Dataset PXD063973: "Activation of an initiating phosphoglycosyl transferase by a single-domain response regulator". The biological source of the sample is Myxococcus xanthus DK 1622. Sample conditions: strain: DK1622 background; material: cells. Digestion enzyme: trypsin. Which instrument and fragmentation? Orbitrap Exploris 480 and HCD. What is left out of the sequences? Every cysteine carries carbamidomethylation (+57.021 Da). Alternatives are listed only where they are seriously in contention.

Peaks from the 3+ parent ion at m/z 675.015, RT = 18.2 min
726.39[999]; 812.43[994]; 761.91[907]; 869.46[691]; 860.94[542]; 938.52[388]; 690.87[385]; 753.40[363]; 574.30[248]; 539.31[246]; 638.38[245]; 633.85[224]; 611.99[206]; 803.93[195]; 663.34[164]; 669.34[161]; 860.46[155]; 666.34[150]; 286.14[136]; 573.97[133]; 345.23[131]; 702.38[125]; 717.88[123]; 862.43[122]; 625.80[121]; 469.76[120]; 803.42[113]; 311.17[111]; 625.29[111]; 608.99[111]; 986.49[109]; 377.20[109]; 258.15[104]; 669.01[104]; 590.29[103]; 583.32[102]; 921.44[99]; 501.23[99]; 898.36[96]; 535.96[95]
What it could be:
  GDLNTAANTNLGKDVGHLGR (confident)
Mods: none | Backbone bonds with an ion: 12 of 19 | From protein: Transporter, MotA/TolQ/ExbB proton channel family (MXAN_1448, Q1DCB8) | Taxon: Myxococcus xanthus | Measured neutral mass: 2022.023 Da
Peak identities:
- y14++, 726.39
- y16++, 812.43
- y15++, 761.91
- y17++, 869.46
- y17-NH3++, 860.94
- y9, 938.52
- y13++, 690.87
- y7, 753.40
- y5, 539.31
- y6, 638.38
- y12++, 633.85
- y16-NH3++, 803.93
- parent-NH3+++, 669.34
- y17-H2O++, 860.46
- b3, 286.14
- y3, 345.23
- y14-NH3++, 717.88
- y9++, 469.76
- y16-H2O++, 803.42
- b7-H2O, 625.29
- y7++, 377.20
- a3, 258.15
- parent-H2O+++, 669.01
- y11++, 583.32
- b5, 501.23